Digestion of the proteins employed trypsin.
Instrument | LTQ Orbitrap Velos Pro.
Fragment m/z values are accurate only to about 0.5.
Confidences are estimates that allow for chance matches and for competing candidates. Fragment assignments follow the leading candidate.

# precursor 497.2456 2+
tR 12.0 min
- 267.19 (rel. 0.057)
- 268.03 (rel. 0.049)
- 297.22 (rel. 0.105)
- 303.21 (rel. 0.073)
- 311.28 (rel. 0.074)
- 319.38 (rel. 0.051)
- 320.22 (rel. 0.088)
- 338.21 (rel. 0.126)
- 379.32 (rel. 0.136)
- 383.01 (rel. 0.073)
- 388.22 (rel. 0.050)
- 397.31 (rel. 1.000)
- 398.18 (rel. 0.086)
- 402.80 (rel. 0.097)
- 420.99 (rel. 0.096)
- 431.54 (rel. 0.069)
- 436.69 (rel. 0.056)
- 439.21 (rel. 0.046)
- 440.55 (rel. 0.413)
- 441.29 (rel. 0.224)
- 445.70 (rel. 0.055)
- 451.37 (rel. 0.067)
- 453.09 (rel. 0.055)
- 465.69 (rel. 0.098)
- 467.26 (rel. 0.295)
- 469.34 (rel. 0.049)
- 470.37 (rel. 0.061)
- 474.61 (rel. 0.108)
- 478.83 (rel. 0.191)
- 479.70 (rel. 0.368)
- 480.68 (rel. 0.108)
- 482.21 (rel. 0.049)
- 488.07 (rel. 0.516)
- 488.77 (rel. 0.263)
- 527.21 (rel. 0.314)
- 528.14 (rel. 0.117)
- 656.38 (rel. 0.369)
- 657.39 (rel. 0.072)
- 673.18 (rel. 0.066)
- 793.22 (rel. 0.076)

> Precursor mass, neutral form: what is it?
992.477 Da, i.e. (m/z − 1.00728) × 2.

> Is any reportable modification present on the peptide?
No, nothing to report.

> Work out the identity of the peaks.
y2 303.21; b3-H2O 320.22; b3 338.21; y6++ 397.31; a4 439.21; y7++ 440.55; b4 467.26; precursor-H2O++ 488.07; y4 527.21; y4 isotope 528.14; y5 656.38; y5 isotope 657.39

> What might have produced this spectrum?
ISHESHQR 0.99

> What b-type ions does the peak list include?
b3 and b4.

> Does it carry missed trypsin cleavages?
No.